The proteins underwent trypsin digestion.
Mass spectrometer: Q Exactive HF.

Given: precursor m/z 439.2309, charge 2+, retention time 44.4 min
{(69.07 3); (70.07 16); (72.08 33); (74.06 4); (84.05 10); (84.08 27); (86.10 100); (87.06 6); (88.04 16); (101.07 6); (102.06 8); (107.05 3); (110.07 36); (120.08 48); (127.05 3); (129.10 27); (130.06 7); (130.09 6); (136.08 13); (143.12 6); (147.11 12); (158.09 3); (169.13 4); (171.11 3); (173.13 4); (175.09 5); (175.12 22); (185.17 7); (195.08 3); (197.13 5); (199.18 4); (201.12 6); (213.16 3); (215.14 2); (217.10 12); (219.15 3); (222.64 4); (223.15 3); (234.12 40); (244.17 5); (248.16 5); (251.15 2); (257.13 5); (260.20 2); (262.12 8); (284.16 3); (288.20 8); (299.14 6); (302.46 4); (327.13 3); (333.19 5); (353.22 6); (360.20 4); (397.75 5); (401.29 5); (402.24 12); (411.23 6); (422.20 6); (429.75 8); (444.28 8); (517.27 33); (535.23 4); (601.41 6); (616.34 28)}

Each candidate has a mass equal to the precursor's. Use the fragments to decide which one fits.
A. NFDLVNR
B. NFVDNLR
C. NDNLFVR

The answer is B.

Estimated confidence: 0.99
Fragment annotation:
imm(V): 72.08
imm(L/I): 86.10
a1: 87.06
imm(D): 88.04
imm(F): 120.08
y1-NH3: 158.09
y1: 175.12
a2: 234.12
b2: 262.12
y2: 288.20
y3: 402.24
y4: 517.27
y5: 616.34